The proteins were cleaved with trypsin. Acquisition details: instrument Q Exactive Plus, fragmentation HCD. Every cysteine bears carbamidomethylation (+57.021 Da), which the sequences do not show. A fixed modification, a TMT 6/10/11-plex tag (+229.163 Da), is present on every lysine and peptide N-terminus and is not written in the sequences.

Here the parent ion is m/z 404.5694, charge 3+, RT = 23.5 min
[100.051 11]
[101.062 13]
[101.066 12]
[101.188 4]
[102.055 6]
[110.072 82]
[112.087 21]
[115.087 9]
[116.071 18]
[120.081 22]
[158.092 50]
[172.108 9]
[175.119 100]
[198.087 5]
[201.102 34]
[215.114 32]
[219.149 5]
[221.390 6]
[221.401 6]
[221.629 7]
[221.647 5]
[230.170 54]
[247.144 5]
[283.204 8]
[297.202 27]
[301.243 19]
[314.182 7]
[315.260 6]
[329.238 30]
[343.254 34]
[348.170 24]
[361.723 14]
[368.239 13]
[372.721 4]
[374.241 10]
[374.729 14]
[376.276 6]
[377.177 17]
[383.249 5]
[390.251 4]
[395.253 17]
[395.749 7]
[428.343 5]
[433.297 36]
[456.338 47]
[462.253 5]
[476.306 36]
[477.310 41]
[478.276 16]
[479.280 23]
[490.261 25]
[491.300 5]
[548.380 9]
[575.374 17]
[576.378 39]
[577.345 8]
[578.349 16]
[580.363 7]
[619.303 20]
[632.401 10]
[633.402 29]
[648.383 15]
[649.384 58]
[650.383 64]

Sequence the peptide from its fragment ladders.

Charge 3+ and m/z 404.5694 put the neutral mass of the precursor at 1210.686 Da.

Starting from water plus a proton (19.018), the y series reads from the C-terminus:
y1 175.119: +156.101 = R
y3 377.177: +202.058 = a mass that would fit A + M, or D + S
y4 490.261: +113.084 = L/I
y5 619.303: +129.042 = E
Taking the last y ion from MH+ leaves 592.39 = a stretch of undetermined residues

b ladder from the N-terminus, baseline proton = 1.007:
b1 343.254: +342.247 = L/I with the terminal +229.16
b2 456.338: +113.084 = L/I

The complement of y 619.303 lies 137.06 from b 456.338: H

Sequence with mass gaps: LLHEL[202.058]R. I and L are not distinguished.

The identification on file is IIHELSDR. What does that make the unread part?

SD accounts for the 202.058 gap (calc. 202.059).
Total: 1210.687 Da calculated, 1210.686 Da from the precursor.

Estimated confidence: confident, 99%
Fragment ions: y1 +R at 175.119 | y3 +SD at 377.177 | y4 +L at 490.261 | y5 +E at 619.303 | b1 +I at 343.254 | b2 +I at 456.338 | b3^2 +H at 297.202 | b4^2 +E at 361.723 | y1-17 at 158.092 | a1 at 315.260 | a2 at 428.343 | immonium E at 102.055 | immonium H at 110.072 | immonium R-17 at 112.087 | intact tag at 230.170